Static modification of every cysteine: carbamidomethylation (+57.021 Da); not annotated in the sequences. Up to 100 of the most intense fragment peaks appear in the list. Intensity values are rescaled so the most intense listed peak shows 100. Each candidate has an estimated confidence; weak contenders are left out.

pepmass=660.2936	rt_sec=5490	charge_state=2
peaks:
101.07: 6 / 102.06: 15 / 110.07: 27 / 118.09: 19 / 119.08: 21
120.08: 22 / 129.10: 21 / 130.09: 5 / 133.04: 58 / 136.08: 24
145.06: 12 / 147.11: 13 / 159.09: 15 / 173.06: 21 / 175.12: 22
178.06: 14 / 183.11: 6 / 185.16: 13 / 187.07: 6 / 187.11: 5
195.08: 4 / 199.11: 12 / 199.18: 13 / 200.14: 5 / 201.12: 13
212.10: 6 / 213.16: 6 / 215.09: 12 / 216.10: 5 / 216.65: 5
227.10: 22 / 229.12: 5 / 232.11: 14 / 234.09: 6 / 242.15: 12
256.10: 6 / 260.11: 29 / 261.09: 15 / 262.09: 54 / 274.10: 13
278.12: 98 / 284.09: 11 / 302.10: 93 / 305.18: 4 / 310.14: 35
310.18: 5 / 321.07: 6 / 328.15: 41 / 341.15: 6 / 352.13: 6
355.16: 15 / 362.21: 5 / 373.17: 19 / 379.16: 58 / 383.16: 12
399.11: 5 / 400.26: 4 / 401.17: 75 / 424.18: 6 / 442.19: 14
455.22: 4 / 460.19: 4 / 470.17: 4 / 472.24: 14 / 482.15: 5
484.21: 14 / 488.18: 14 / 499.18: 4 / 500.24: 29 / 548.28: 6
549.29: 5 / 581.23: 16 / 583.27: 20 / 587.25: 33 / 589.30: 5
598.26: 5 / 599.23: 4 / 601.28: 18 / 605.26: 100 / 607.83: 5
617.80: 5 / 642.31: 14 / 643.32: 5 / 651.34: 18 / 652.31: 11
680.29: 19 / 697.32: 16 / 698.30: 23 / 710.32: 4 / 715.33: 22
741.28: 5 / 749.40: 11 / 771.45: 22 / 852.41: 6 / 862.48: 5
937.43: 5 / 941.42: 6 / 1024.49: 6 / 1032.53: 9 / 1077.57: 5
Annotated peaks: 118.09 = y1 | 278.12 = y2 | 379.16 = y3 | 605.26 = y5 | 173.06 = b2 | 302.10 = b3 | 401.17 = b4 | 500.24 = b5 | 601.28 = b6 | 715.33 = b7 | 941.42 = b9 | 260.11 = y2-H2O | 587.25 = y5-H2O | 284.09 = b3-H2O | 383.16 = b4-H2O | 583.27 = b6-H2O | 697.32 = b7-H2O | 698.30 = b7-NH3 | 145.06 = a2 | 274.10 = a3 | 183.11 = internal-VT-H2O | 187.07 = internal-GE | 199.11 = internal-PE-CO | 201.12 = internal-VT | 212.10 = internal-NP | 216.10 = internal-TN | 227.10 = internal-PE | 229.12 = internal-EV | 234.09 = internal-TC-CO | 262.09 = internal-TC | 310.14 = internal-PET-H2O | 328.15 = internal-PET | 341.15 = internal-NPE | 442.19 = internal-TNPE | 488.18 = internal-PETC | 102.06 = immonium E | 133.04 = immonium C(cam)
Sequences that fit:
1. N[Deamidated]GEVVTNPETCV, firm
Modified residues: deamidation on N1
Formula: C53H86N14O23S
Intensity explained: 62%
From protein: Monocarboxylate transporter 4 (SLC16A3, P57788)
Measured neutral mass: 1318.573 Da

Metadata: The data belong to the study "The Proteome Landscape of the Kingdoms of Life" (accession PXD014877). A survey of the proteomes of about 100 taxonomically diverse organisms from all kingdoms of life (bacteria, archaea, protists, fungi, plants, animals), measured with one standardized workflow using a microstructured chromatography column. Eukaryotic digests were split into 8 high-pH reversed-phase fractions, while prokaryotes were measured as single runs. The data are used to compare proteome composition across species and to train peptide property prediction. Experimental condition: organism: Gallus gallus; fraction: high-pH fraction 7. Proteins were proteolysed with trypsin. Mass spectrometer: Q Exactive. Fragmentation method: HCD.